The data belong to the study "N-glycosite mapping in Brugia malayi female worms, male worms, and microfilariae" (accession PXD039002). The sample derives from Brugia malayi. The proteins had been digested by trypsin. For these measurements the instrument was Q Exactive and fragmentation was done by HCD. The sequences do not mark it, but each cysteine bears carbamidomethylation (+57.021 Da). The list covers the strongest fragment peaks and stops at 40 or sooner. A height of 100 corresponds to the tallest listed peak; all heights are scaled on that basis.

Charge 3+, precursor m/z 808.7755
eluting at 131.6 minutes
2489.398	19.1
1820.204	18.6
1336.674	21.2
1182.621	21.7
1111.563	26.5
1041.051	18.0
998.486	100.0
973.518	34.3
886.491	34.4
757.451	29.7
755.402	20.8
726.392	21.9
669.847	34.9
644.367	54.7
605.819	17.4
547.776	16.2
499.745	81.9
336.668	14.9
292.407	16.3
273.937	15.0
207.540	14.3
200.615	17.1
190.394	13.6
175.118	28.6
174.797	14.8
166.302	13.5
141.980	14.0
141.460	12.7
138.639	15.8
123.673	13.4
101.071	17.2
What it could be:
1) RVEELQNEIVQLSEIINEIR 99%
Modified residues: none | Calculated mass: 2423.3020 Da | Protein: Bm5427 (Bm5427, A0A0H5SBH2) | Protein positions: 846-865 | Order not shown by the fragments: R1-Q6, N7-E8, I16-I19
Peak identities:
b(8) 998.49
b(8)++ 499.75
y(5) 644.37
b(11)++ 669.85
y(7) 886.49
y(8) 973.52
y(6) 757.45
y(1) 175.12
b(9) 1111.56
b(12)++ 726.39
b(6) 755.40
b(10)++ 605.82
immonium Q 101.07
y(3)-NH3++ 200.62
b(9)-NH3++ 547.78